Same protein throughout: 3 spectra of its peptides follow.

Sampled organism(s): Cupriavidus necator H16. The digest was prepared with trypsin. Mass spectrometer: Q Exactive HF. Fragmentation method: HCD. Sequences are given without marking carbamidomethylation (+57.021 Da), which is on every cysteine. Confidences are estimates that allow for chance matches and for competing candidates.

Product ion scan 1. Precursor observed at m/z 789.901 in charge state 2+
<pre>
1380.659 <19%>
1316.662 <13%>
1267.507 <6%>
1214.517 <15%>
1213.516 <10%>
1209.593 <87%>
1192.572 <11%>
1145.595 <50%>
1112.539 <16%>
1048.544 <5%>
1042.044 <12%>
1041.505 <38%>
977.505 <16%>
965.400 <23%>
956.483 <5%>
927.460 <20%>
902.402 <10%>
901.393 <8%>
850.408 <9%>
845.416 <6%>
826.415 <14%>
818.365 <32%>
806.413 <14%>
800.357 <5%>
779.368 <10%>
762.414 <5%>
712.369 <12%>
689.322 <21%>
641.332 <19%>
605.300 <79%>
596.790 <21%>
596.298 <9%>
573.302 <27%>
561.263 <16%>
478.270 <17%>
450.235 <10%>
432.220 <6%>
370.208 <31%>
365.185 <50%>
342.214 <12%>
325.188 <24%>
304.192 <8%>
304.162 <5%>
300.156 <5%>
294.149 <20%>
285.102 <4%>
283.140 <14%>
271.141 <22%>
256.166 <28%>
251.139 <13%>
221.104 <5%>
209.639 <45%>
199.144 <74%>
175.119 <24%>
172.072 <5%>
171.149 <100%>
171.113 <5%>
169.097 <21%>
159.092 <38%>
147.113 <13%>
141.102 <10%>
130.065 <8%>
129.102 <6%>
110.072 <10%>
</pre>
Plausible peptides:
1. VVGNPANTNAYIAM[Oxidation]K - very high
Marked peaks: 171.149 [a_2+] | 1209.593 [y_11+] | 605.300 [y_11++] | 199.144 [b_2+] | 1145.595 [y_11-CH4SO+] | 365.185 [y_3+] | 1041.505 [y_9+] | 370.208 [b_4+] | 256.166 [b_3+] | 573.302 [y_11-CH4SO++] | 271.141 [VGN internal] | 169.097 [PA internal] | 596.790 [y_11-NH3++] | 294.149 [y_2+] | 927.460 [y_8+] | 1380.659 [y_13+] | 641.332 [y_5+] | 478.270 [y_4+] | 1112.539 [y_10+] | 977.505 [y_9-CH4SO+] | 826.415 [y_7+] | 283.140 [NPA internal] | 1316.662 [y_13-CH4SO+] | 147.113 [y_1+] | 712.369 [y_6+] | 342.214 [a_4+] | 1192.572 [y_11-NH3+] | 450.235 [b_5-NH3+] | 141.102 [PA-CO internal] | 596.298 [y_11-H2O++] | 850.408 [b_9-NH3+] | 129.102 [y_1-H2O+] | 762.414 [y_7-CH4SO+] | 172.072 [GN internal] | 1048.544 [y_10-CH4SO+]

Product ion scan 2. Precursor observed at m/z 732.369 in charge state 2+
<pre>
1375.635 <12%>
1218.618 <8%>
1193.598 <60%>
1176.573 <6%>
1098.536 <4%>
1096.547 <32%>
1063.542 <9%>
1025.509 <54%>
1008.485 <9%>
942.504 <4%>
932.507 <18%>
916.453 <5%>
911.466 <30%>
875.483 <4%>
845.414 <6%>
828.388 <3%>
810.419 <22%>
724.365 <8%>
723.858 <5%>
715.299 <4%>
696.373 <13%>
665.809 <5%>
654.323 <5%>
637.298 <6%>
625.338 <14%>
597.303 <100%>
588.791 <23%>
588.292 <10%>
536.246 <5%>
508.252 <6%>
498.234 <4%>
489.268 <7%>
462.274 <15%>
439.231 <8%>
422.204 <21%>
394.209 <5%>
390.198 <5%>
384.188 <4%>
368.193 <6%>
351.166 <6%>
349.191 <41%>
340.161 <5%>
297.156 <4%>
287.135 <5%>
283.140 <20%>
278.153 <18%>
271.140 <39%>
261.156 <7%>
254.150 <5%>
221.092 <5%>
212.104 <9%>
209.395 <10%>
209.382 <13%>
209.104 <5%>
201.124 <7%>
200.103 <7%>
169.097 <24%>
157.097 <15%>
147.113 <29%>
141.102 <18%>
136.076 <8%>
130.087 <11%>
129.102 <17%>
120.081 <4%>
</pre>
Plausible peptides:
1. VGNPANTNAYIAMK - very high
Marked peaks: 597.303 [y_11++] | 1193.598 [y_11+] | 1025.509 [y_9+] | 349.191 [y_3+] | 271.140 [b_3+] | 1096.547 [y_10+] | 911.466 [y_8+] | 147.113 [y_1+] | 169.097 [PA internal] | 588.791 [y_11-NH3++] | 810.419 [y_7+] | 422.204 [b_5-NH3+] | 283.140 [NPA internal] | 278.153 [y_2+] | 141.102 [PA-CO internal] | 129.102 [a_2+] | 157.097 [b_2+] | 462.274 [y_4+] | 625.338 [y_5+] | 696.373 [y_6+] | 130.087 [y_1-NH3+] | 588.292 [y_11-H2O++] | 212.104 [NP internal] | 1008.485 [y_9-NH3+] | 439.231 [b_5+] | 724.365 [prec-NH3++ isotope] | 136.076 [Y immonium] | 368.193 [b_4+] | 637.298 [b_7-NH3+] | 351.166 [b_4-NH3+] | 1176.573 [y_11-NH3+] | 287.135 [ANT internal] | 654.323 [b_7+] | 340.161 [GNPA internal] | 723.858 [prec-NH3++] | 536.246 [b_6-NH3+] | 498.234 [PANTN internal] | 384.188 [PANT internal]

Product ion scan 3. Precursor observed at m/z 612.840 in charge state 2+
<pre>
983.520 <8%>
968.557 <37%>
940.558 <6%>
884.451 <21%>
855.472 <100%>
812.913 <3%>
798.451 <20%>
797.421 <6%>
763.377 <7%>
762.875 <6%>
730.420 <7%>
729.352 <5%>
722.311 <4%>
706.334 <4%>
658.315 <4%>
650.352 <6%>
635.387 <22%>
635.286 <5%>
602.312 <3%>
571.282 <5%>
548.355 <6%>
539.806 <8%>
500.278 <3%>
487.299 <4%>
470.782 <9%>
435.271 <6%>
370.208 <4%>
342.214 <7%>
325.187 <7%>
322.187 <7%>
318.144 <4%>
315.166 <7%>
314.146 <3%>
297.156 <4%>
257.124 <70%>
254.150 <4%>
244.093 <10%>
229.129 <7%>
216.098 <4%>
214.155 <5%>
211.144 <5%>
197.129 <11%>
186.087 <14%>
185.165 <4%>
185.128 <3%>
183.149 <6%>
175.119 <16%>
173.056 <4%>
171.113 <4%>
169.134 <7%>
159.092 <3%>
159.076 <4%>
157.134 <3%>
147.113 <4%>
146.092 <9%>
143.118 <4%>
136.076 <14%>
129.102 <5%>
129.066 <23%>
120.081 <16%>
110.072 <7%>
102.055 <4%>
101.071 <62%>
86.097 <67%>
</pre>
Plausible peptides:
1. AGQIGYSLLFR - very high
Marked peaks: 855.472 [y_7+] | 257.124 [b_3+] | 86.097 [L/I immonium] | 101.071 [a_2+] | 968.557 [y_8+] | 129.066 [b_2+] | 635.387 [y_5+] | 798.451 [y_6+] | 120.081 [F immonium] | 175.119 [y_1+] | 186.087 [GQ internal] | 136.076 [Y immonium] | 539.806 [y_9-H2O++] | 229.129 [a_3+] | 342.214 [a_4+] | 322.187 [y_2+] | 435.271 [y_3+] | 548.355 [y_4+] | 171.113 [IG internal] | 370.208 [b_4+] | 143.118 [IG-CO internal]

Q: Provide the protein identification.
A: Malate dehydrogenase (mdh, Q0K8F5).

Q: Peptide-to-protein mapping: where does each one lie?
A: AGQIGYSLLFR (14-24), VVGNPANTNAYIAMK (129-143), VGNPANTNAYIAMK (130-143).

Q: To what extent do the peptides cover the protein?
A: Coverage = 26/327 residues = 8%.